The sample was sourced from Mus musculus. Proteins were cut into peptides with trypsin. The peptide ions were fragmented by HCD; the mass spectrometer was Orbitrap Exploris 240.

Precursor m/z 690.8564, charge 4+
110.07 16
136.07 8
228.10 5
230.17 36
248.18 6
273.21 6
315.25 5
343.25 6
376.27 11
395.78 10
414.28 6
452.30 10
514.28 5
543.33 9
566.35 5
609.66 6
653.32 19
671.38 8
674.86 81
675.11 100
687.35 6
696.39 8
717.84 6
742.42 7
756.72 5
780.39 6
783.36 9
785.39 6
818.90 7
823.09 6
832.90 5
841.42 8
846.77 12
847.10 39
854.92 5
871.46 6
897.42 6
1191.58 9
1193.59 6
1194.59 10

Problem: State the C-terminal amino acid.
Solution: K, lysine.

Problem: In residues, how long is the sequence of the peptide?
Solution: Its length is 17 residues.

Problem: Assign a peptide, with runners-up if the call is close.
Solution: (tmt)-LAEQAERYDEMVESM(ox)K(tmt)K(tmt)
Match probability: 99%
Next best: none in contention

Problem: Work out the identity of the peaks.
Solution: precursor-CH4SO++++ 13C at 675.11, precursor-CH4SO++++ at 674.86, intact tag at 230.17, b9++ at 653.32, y1 at 376.27, b3 at 543.33, b11++ at 783.36, imm(Y) at 136.07, b4 at 671.38, b5 at 742.42, b13++ at 897.42, b1 at 343.25, b10++ at 717.84, b6 at 871.46, b2 at 414.28, b7++ at 514.28, a1 at 315.25, b12++ at 832.90

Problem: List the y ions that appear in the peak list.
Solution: y1.

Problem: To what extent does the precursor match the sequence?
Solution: The m/z calculates to 690.8683, so the error is -17.3 ppm.

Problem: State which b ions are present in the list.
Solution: b1, b2, b3, b4, b5, b6, b7, b9, b10, b11, b12 and b13.

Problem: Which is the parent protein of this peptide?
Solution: 14-3-3 protein epsilon (Ywhae, P62259), residues 13 to 29.